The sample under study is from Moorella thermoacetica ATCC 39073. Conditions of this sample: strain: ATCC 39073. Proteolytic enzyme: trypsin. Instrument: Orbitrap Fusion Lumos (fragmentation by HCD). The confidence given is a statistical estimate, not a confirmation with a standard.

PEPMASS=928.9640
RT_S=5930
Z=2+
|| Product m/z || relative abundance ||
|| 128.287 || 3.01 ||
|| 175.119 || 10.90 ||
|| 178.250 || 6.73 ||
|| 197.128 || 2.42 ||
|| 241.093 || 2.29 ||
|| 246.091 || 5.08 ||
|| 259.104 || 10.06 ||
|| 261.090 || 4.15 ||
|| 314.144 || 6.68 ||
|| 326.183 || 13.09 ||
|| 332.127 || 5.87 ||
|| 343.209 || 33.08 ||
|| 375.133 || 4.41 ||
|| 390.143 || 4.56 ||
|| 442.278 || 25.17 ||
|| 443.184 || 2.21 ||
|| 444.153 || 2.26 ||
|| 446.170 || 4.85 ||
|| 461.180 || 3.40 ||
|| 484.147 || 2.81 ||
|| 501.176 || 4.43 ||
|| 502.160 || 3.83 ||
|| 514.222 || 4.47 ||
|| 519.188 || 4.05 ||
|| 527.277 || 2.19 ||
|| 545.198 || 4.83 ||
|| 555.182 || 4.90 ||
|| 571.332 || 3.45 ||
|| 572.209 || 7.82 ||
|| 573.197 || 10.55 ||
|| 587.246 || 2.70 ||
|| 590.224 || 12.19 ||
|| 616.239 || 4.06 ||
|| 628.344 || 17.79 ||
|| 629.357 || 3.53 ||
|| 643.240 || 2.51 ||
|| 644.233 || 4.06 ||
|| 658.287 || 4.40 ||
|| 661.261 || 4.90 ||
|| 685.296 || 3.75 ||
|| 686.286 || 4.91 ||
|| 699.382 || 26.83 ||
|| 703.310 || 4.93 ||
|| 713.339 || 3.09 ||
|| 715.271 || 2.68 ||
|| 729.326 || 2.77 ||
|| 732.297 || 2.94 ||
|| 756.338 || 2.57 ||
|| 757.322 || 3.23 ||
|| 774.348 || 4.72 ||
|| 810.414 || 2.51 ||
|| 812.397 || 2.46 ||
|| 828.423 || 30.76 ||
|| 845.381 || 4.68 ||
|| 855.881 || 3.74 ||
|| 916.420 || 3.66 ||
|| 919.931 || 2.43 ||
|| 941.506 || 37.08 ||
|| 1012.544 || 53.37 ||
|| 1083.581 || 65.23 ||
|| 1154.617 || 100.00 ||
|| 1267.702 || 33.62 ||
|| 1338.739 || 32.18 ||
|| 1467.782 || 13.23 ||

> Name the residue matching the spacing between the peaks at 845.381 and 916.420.
The gap equals 71.039 and corresponds to alanine (A), which has a residue mass of 71.037.

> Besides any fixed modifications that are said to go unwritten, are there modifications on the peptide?
The answer is no.

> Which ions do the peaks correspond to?
y1 +R 175.119
y3 +PA 343.209
y4 +V 442.278
y6 +GE 628.344
y7 +A 699.382
y8 +E 828.423
y9 +I 941.506
y10 +A 1012.544
y11 +A 1083.581
y12 +A 1154.617
y13 +I 1267.702
y14 +A 1338.739
y15 +E 1467.782
b3 +GSN 259.104
b4 +M 390.143
b5 +E 519.188
b6 +A 590.224
b7 +I 703.310
b8 +A 774.348
b9 +A 845.381
b10 +A 916.420
y3-NH3 326.183
y8-H2O 810.414
b3-H2O 241.093
b5-H2O 501.176
b5-NH3 502.160
b6-H2O 572.209
b6-NH3 573.197
b7-H2O 685.296
b7-NH3 686.286
b8-H2O 756.338
b8-NH3 757.322
internal VP 197.128
internal NM 246.091
internal ME 261.090
internal MEA 332.127
internal NME 375.133
internal NMEA 446.170

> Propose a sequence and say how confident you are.
GSNMEAIAAAIEAGEVPAR, probability 0.99

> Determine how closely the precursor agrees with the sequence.
Using the theoretical m/z of 928.9622, one obtains an error of +2.0 ppm.

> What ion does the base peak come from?
The ion y12 accounts for m/z 1154.617: the last 12 residues (AAAIEAGEVPAR), charge 1+.

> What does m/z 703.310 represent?
At m/z 703.310 the ion is b7, which denotes the first 7 residues (GSNMEAI), charge 1+.

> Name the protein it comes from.
Phosphoribosylglycinamide formyltransferase (purN, Q2RGU8), residues 16 to 34 (shared; other genes: 1).